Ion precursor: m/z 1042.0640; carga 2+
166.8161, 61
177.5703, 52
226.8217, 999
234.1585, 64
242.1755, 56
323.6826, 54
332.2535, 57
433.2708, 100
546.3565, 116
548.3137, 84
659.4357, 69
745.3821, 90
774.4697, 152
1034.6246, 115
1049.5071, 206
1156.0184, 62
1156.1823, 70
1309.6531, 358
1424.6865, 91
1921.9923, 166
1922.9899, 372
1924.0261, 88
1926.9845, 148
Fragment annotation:
548.3137 → y(4)
1049.5071 → y(9)
1309.6531 → y(11)
1424.6865 → y(12)
433.2708 → b(2)
546.3565 → b(3)
659.4357 → b(4)
774.4697 → b(5)
1034.6246 → b(7)
Possible peptides:
  [+304.2071]-GALLDLFPMGSELPYR [fairly confident, 90%]
Elemental formula: C90[13C]7H152N20[15N]2O26S | Monoisotopic mass: 2082.1144 Da | Precursor mass error: -0.5 ppm | Intensity explained: 36% | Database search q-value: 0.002 | Observed mass: 2082.113 Da | Order not shown by the fragments: G1-A2, L6-F7, P8-E12, L13-R16

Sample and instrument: The digestion used trypsin. What were the spectra measured on? Orbitrap Fusion Lumos.